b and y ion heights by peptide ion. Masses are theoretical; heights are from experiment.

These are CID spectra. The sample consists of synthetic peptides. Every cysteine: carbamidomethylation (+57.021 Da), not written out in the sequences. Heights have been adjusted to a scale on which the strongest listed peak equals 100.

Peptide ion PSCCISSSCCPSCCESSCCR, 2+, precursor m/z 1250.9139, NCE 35
495.180	3	y3
505.153	7	b4
582.212	9	y4
618.237	9	b5
669.244	20	y5
705.269	5	b6
731.735	4	y11^2
792.302	4	b7
798.287	7	y6
855.267	1	y13^2
879.333	2	b8
958.318	17	y7
998.841	2	y16^2
1039.364	3	b9
1078.856	4	y17^2
1118.348	16	y8
1158.871	12	y18^2
1199.395	15	b10
1202.388	10	y19^2
1205.380	30	y9
1302.433	100	y10
1383.480	6	b12
1462.464	39	y11
1543.510	3	b13
1622.494	40	y12
1703.541	2	b14
1709.526	38	y13
1796.558	39	y14
1832.583	12	b15
1883.590	67	y15
1919.615	3	b16
1996.674	9	y16

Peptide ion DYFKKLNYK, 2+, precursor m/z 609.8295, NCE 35
279.098	12	b2
310.176	6	y2
397.250	4	y6^2
424.219	9	y3
426.166	5	b3
455.245	2	b7^2
470.784	39	y7^2
537.303	27	y4
552.316	100	y8^2
554.261	4	b4
665.398	36	y5
682.356	5	b5
793.493	28	y6
795.440	12	b6
909.483	7	b7
940.561	17	y7
1072.546	11	b8

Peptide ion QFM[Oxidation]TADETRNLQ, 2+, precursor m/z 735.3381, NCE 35
260.160	6	y2
276.134	6	b2
374.203	6	y3
423.170	6	b3
524.217	3	b4
530.305	27	y4
595.254	12	b5
597.775	27	y10^2
605.761	27	b10^2
631.352	42	y5
662.304	100	b11^2
671.309	12	y11^2
710.281	21	b6
760.395	36	y6
839.324	9	b7
875.422	67	y7
940.372	6	b8
946.459	24	y8
1047.506	33	y9
1096.473	12	b9
1194.542	36	y10
1210.516	9	b10
1323.600	33	b11

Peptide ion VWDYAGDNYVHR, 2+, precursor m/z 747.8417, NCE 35
286.155	13	b2
312.178	16	y2
401.182	29	b3
402.193	5	y6^2
411.246	12	y3
430.704	4	y7^2
466.223	5	y8^2
547.754	22	y9^2
564.245	7	b4
574.310	11	y4
605.268	42	y10^2
635.282	17	b5
660.786	1	b11^2
688.353	40	y5
692.304	5	b6
698.307	20	y11^2
803.379	14	y6
807.331	12	b7
860.401	100	y7
921.374	3	b8
931.438	65	y8
1084.437	7	b9
1094.501	39	y9
1183.505	8	b10
1209.528	54	y10
1320.564	16	b11

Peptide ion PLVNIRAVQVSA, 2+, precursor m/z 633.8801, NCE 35
211.144	6	b2
276.155	8	y3
310.213	3	b3
382.742	2	b7^2
404.214	4	y4
424.255	2	b4
432.277	3	b8^2
496.306	100	b9^2
503.282	12	y5
537.340	7	b5
545.840	58	b10^2
574.320	6	y6
585.354	5	y11^2
589.356	38	b11^2
693.441	4	b6
730.421	6	y7
764.478	39	b7
843.505	3	y8
863.546	20	b8
957.548	7	y9
991.605	61	b9
1056.616	15	y10
1090.673	5	b10
1169.700	1	y11

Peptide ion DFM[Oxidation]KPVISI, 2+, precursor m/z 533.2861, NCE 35
219.134	56	y2
263.103	8	b2
332.218	10	y3
402.238	4	y7^2
410.138	11	b3
424.223	6	b7^2
467.739	50	b8^2
475.773	10	y8^2
656.434	20	y6
734.354	21	b6
803.470	31	y7
847.438	100	b7
934.470	22	b8

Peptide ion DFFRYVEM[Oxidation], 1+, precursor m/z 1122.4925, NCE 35
557.228	1	y4
566.272	11	b4
713.329	2	y5
729.336	4	b5
828.404	6	b6
860.397	4	y6
957.446	100	b7
1007.466	65	y7

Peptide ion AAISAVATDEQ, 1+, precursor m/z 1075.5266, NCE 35
414.235	2	b5
513.303	14	b6
563.231	6	y5
584.340	16	b7
662.299	9	y6
685.388	12	b8
733.336	3	y7
800.415	35	b9
820.368	5	y8
929.457	100	b10
933.452	4	y9
1004.490	3	y10

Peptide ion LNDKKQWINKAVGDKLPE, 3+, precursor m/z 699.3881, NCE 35
245.113	20	y2
343.161	2	b3
358.197	2	y3
414.727	2	y8^2
471.256	1	b4
486.292	1	y4
513.790	2	b8^2
535.796	1	y10^2
570.812	2	b9^2
599.351	2	b5
601.319	2	y5
634.859	6	b10^2
658.341	5	y6
670.378	9	b11^2
685.377	2	y12^2
719.912	9	b12^2
727.410	1	b6
748.423	4	b13^2
749.407	3	y13^2
757.409	5	y7
805.936	4	b14^2
813.454	7	y14^2
828.446	6	y8
869.984	19	b15^2
877.502	2	y15^2
913.489	6	b7
926.526	100	b16^2
935.015	4	y16^2
956.541	1	y9
975.052	2	b17^2
1026.573	2	b8
1070.584	1	y10
1140.616	1	b9

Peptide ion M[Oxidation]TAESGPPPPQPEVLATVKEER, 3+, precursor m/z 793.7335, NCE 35
249.090	2	b2
320.127	1	b3
449.170	4	b4
536.202	3	b5
593.224	6	b6
635.854	3	y11^2
690.276	1	b7
748.409	2	y13^2
761.415	4	y6
845.462	12	y15^2
893.989	100	y16^2
922.499	39	y17^2
966.015	40	y18^2
1030.537	19	y19^2
1038.520	2	b20^2
1066.055	7	y20^2
1270.700	1	y11

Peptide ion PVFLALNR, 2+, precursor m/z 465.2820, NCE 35
175.119	1	y1
197.128	24	b2
289.162	6	y2
344.197	16	b3
367.221	2	y6^2
402.246	16	y3
457.281	17	b4
473.283	30	y4
528.318	10	b5
586.367	24	y5
641.402	4	b6
733.436	100	y6
832.504	5	y7

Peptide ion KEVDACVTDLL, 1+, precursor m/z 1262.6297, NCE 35
472.240	5	b4
543.277	5	b5
703.308	8	b6
791.397	3	y7
802.376	23	b7
903.424	16	b8
1018.451	64	b9
1131.535	100	b10